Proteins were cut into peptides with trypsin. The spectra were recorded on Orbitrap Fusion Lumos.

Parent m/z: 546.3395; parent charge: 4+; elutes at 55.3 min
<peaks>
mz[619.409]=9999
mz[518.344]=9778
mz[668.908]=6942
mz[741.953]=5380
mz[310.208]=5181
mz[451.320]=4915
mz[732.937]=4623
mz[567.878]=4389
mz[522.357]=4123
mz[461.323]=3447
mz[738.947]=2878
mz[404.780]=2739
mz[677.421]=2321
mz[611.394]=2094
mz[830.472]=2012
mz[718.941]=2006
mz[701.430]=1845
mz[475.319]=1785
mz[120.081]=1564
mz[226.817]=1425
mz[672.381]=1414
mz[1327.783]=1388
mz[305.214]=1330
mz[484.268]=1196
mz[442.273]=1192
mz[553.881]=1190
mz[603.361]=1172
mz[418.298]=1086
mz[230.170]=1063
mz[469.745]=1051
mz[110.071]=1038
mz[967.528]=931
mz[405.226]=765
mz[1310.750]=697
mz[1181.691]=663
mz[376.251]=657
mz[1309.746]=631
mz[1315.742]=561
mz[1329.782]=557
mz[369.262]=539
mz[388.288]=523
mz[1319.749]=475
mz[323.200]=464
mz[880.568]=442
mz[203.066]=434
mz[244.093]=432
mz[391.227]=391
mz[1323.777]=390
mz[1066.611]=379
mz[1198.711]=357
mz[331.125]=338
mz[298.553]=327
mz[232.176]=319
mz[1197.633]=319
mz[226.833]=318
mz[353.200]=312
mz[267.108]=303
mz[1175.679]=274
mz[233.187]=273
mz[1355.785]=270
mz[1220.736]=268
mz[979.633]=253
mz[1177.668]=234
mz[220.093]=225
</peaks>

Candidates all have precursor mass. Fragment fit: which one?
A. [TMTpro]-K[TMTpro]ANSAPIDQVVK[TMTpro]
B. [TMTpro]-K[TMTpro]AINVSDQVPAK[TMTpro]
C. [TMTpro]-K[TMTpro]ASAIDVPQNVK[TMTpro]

B ([TMTpro]-K[TMTpro]AINVSDQVPAK[TMTpro]). Matched fragment ions of the b and y series: 3 for A, 12 for B and 3 for C.

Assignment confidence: 99%
Fragment ions: 451.320: y1; 522.357: y2; 619.409: y3; 310.208: y3 2+; 369.262: b1 2+; 404.780: b2 2+; 461.323: b3 2+; 518.344: b4 2+; 567.878: b5 2+; 611.394: b6 2+; 668.908: b7 2+; 732.937: b8 2+; 203.066: int(SD); 244.093: int(DQ); 331.125: int(SDQ); 305.214: tag ion
Likely interfering peptide: [TMTpro]-HMVHELVSNLR [z=3] - 672.381: b3; 701.430: y6; 830.472: y7; 967.528: y8; 1197.633: y10